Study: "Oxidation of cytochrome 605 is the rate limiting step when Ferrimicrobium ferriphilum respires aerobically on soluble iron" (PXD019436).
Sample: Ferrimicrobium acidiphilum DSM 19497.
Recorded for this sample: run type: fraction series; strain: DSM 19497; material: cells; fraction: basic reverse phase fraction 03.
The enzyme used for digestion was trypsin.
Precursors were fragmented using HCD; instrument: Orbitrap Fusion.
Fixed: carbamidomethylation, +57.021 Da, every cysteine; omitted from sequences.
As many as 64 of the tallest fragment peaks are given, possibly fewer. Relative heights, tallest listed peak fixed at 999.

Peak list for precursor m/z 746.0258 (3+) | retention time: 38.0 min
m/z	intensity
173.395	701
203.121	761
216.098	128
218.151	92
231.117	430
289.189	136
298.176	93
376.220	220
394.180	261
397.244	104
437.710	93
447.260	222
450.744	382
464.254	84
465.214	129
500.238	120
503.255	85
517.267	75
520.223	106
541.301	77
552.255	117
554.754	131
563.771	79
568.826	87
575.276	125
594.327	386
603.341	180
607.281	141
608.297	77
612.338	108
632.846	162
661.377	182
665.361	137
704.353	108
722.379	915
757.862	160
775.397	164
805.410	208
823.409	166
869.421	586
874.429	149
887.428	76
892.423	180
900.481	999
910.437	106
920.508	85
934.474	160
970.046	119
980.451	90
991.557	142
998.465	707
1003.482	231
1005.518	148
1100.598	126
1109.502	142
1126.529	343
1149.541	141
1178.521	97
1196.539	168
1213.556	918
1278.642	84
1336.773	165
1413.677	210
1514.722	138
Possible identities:
- MVYASGLTSLSQEM(ox)GAFASAAK: 99%
Modifications: oxidation on M14 | Molecular formula: C96H154N24O33S2 | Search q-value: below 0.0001 | Taxon: Ferrimicrobium acidiphilum | Measured neutral mass: 2235.056 Da | Residues the ladder does not order: M1-V2, G6-L7, A21-K22
Marked peaks:
y12: 1213.556
y8: 722.379
a2: 203.121
y10: 998.465
y9: 869.421
b2: 231.117
y6: 594.327
y11: 1126.529
b3: 394.180
y20^2: 1003.482
y5: 447.260
y4: 376.220
y14: 1413.677
y16-H2O^2: 805.410
b9-H2O: 892.423
y12-NH3: 1196.539
b8: 823.409
y15^2: 757.862
b10-H2O: 1005.518
y11-NH3: 1109.502
y12^2: 607.281
y15: 1514.722
y7: 665.361
y3: 289.189
y11-H2O^2: 554.754
b4: 465.214
int SQ: 216.098
b5: 552.255
b7-H2O: 704.353
b9: 910.437
y2: 218.151
y10-H2O: 980.451
y11^2: 563.771